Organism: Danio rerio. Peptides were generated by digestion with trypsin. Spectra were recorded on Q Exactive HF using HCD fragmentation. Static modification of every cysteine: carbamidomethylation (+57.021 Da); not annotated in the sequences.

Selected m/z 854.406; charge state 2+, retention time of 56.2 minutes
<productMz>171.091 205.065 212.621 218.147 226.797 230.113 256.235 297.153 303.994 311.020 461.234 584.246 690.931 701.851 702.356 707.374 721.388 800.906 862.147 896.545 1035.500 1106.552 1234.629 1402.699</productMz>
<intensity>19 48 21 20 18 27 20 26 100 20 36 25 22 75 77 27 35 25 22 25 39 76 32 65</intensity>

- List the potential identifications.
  {"GM(+15.99)TPAQADAQFLENAK": "confident, 99%"}

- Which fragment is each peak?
  205.065 b2; 218.147 y2; 297.153 internal-PAQ; 461.234 y4; 584.246 b6-H2O; 701.851 y13²⁺; 702.356 y13²⁺ isotope; 721.388 y6; 1035.500 y9; 1106.552 y10; 1402.699 y13

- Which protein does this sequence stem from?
  Band 4.1-like protein 2 isoform X1 (wu:fi46h04, A0AC58I782), residues 404 to 419.

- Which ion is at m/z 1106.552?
  For m/z 1106.552, the assignment is y10: the last 10 residues (ADAQFLENAK), charge 1+.